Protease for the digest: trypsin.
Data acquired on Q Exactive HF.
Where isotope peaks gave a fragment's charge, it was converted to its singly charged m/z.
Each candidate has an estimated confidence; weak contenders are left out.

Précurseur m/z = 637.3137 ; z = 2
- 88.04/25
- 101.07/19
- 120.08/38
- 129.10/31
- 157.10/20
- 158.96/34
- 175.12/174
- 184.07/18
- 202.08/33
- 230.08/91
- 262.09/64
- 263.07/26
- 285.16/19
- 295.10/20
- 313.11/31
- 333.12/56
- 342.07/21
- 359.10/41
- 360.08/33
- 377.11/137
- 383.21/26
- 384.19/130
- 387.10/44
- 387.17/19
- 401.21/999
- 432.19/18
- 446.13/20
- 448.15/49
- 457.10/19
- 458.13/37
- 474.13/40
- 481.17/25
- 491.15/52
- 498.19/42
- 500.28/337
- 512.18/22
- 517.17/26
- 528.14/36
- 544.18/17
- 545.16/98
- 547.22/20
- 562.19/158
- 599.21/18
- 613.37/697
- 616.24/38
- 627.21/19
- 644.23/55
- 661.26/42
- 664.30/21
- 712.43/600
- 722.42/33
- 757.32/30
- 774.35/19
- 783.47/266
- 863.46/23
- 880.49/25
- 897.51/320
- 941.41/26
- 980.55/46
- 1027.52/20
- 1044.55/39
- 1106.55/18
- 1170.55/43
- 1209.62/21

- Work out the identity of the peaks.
  m/z 175.12: y1
m/z 401.21: y3
m/z 500.28: y4
m/z 613.37: y5
m/z 712.43: y6
m/z 783.47: y7
m/z 897.51: y8
m/z 1044.55: y9
m/z 230.08: b2
m/z 377.11: b3
m/z 491.15: b4
m/z 562.19: b5
m/z 661.26: b6
m/z 774.35: b7
m/z 383.21: y3-H2O
m/z 384.19: y3-NH3
m/z 880.49: y8-NH3
m/z 980.55: y9-CH4SO
m/z 1027.52: y9-NH3
m/z 313.11: b3-CH4SO
m/z 359.10: b3-H2O
m/z 360.08: b3-NH3
m/z 474.13: b4-NH3
m/z 498.19: b5-CH4SO
m/z 544.18: b5-H2O
m/z 545.16: b5-NH3
m/z 644.23: b6-NH3
m/z 757.32: b7-NH3
m/z 202.08: a2
m/z 262.09: M[+15.9949]N internal
m/z 263.07: DM[+15.9949] internal
m/z 285.16: NAV internal
m/z 333.12: M[+15.9949]NA internal
m/z 432.19: M[+15.9949]NAV internal
m/z 448.15: DM[+15.9949]NA internal
m/z 88.04: immonium D

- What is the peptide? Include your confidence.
  NDM[+15.9949]NAVLVPER
Conf.: confident, 99%

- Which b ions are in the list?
  b2, b3, b4, b5, b6 and b7.

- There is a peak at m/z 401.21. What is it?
  The peak at m/z 401.21 is y3: the last 3 residues (PER), charge 1+.

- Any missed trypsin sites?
  No site was missed.

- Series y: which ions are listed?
  y1, y3, y4, y5, y6, y7, y8 and y9.